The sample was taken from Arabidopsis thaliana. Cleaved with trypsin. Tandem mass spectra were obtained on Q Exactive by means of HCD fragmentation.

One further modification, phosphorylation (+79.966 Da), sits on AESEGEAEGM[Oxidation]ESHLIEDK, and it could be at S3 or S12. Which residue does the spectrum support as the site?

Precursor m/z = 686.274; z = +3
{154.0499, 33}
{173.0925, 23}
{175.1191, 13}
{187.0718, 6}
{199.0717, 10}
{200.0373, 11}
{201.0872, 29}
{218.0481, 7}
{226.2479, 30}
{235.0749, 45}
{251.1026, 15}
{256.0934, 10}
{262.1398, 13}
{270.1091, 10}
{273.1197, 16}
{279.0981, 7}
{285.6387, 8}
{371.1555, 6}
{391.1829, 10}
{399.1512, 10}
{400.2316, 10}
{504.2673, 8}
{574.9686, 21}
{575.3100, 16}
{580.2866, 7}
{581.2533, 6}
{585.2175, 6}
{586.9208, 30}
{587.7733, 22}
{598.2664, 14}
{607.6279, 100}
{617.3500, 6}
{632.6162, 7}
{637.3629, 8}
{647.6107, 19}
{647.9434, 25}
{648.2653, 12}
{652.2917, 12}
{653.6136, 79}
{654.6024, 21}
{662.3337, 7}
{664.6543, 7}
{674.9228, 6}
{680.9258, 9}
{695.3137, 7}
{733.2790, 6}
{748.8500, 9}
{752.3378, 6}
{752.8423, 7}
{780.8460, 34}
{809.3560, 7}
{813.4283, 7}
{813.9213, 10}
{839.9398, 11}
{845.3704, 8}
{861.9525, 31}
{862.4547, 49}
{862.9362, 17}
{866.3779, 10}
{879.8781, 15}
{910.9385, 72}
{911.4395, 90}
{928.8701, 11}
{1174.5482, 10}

Result: site S3, AES[Phospho]EGEAEGM[Oxidation]ESHLIEDK. y10++ at 587.7733, y11++ at 652.2917 and y14++ at 780.8460 can be matched with the modification on S3, but not with it on S12.

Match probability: 99%
What each peak is: 262.1398 is y2+, 391.1829 is y3+, 504.2673 is y4+, 617.3500 is y5+, 1174.5482 is y10+, 587.7733 is y10++, 652.2917 is y11++, 752.3378 is y13++, 780.8460 is y14++, 845.3704 is y15++, 928.8701 is y16++, 201.0872 is b2+, 748.8500 is y14-CH4SO++, 879.8781 is y16-H3PO4++, 270.1091 is b3-H3PO4+, 399.1512 is b4-H3PO4+, 585.2175 is b6-H3PO4+, 173.0925 is a2+, 653.6136 is parent-H3PO4+++, 752.8423 is y13++ isotope